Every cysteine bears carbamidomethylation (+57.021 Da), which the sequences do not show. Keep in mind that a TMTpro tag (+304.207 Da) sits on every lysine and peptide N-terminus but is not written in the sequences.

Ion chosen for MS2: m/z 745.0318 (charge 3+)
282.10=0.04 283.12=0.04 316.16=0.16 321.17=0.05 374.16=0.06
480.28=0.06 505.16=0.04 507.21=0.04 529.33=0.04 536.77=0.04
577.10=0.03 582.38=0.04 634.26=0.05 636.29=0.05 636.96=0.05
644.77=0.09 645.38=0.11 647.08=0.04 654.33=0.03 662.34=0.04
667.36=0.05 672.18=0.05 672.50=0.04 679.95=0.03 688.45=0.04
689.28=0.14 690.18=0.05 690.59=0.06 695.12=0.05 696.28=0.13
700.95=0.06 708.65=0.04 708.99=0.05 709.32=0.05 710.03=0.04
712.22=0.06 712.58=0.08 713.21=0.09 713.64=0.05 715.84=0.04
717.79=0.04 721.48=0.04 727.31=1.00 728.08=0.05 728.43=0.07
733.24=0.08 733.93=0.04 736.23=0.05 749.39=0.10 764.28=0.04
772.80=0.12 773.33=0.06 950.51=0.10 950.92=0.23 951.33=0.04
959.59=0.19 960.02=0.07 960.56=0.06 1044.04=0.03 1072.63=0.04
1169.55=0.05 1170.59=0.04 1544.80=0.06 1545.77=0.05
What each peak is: 316.16 [y3], 636.29 [b3], 644.77 [b9²⁺], 689.28 [y6], 690.18 [y6 iso1], 749.39 [b4], 772.80 [b11²⁺], 950.51 [b14-H2O²⁺], 959.59 [b6 or b14²⁺], 1072.63 [b7], 1544.80 [b11], 1545.77 [b11 iso1]
Leading candidate: DTDIPLLNTQEPM[+15.9949]EPAE
Confidence: probable, 90%
Close rivals: -
Molecular formula: C89[13C]7H154N20[15N]2O36S; Calculated monoisotopic mass: 2232.0792 Da; Intensity explained: 23%; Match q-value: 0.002; From protein: CUB domain-containing protein 1 (CDCP1, Q9H5V8); Residues: 820-836; Protein's organism: Homo sapiens; Residues the ladder does not order: D1-D3, P5-L7, N8-T9, Q10-E11, P12-E14, P15-E17

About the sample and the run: The origin of the sample is Homo sapiens. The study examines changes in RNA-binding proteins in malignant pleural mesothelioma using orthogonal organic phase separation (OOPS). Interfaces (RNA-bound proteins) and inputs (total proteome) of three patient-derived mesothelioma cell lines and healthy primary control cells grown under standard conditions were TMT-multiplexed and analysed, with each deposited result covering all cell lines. Sample conditions: material: cultured cells; extract: OOPS interface (RNA-bound proteins); mixed conditions: mesothelioma patient-derived cell lines 7T, 8T, 13T and healthy primary control cells. Digestion: trypsin. Fragmentation by CID; spectra measured on Orbitrap Fusion Lumos. MS2 resolution: low (0.5 m/z tolerance).